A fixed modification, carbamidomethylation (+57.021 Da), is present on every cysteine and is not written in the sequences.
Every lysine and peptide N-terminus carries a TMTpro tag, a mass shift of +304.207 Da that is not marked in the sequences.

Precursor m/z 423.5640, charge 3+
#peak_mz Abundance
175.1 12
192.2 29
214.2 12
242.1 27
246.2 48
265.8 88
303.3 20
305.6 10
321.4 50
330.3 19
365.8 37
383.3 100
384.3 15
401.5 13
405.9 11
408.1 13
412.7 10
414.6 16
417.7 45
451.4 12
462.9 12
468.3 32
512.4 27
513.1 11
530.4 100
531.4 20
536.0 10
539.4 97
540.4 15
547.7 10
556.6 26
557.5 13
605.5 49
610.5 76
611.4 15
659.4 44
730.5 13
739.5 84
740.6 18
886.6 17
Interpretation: YAAEFHAR, probability 99%
Modifications: only the fixed ones | Calculated monoisotopic mass: 1267.6634 Da | Precursor mass error: +5.3 ppm | Bond coverage: 7 of 7 | Protein: Target of EGR1 protein 1 (TOE1, Q96GM8) | Protein positions: 231-238 | Taxon: Homo sapiens | Precursor neutral mass: 1267.670 Da | Residues whose order the peaks leave open: none
Fragment assignments: y4 = 530.4, y3 = 383.3, b2 = 539.4, y4++ = 265.8, b4 = 739.5, b3 = 610.5, y2 = 246.2, prec-H2O+++ = 417.7, y5 = 659.4, y6++ = 365.8, b1 = 468.3, y3++ = 192.2, b6++ = 512.4, y4 iso1 = 531.4, y5++ = 330.3, b4 iso1 = 740.6, b5 = 886.6, b2 iso1 = 540.4, b3 iso1 = 611.4, y3 iso1 = 384.3, y6 = 730.5, y7++ = 401.5, y1 = 175.1

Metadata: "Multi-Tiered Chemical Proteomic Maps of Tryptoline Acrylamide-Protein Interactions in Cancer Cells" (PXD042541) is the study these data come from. Source organism: Homo sapiens. The study maps protein targets of stereochemically defined, alkyne-tagged tryptoline acrylamide electrophiles (stereoprobes) in human cancer cells. It combines protein-directed and cysteine-directed activity-based protein profiling of compound-treated cells. Each run appears to combine several compound treatments in one multiplexed sample. Conditions of this sample: strain: Ramos; material: cells. Digested with trypsin. The experiment used CID for fragmentation. Fragments were measured at unit resolution, so match them within 0.5 m/z.